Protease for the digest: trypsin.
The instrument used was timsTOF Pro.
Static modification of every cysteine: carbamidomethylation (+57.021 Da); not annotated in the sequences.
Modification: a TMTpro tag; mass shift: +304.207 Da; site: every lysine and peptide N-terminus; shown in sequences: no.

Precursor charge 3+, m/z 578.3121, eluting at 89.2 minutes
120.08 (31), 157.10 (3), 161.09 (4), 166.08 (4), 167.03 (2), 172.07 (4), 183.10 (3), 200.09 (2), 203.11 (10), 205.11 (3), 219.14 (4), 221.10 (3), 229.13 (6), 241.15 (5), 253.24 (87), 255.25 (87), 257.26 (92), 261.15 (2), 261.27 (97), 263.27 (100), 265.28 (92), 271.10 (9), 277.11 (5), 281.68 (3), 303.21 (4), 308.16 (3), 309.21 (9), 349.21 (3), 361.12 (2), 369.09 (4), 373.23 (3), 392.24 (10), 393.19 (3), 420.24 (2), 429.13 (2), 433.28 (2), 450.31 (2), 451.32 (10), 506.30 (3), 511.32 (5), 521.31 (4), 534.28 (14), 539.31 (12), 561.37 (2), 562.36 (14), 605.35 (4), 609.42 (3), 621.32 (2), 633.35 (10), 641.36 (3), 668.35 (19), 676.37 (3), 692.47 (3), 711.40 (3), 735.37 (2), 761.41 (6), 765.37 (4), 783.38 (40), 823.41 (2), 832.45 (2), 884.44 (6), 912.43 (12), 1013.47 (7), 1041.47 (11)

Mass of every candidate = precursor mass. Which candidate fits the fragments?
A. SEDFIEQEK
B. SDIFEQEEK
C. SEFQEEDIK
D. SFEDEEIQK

Candidate D. b and y ion matches: 3 for A, 2 for B, 3 for C and 8 for D.

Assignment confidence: almost certain, 99%
Peak identities:
120.08: Imm-F
281.68: y(2)-17(2+)
392.24: b(1)
451.32: y(1)
511.32: a(2)
521.31: b(2)-18
539.31: b(2)
561.37: y(2)-18
562.36: y(2)-17
668.35: b(3)
692.47: y(3)
765.37: b(4)-18
783.38: b(4)
912.43: b(5)
1041.47: b(6)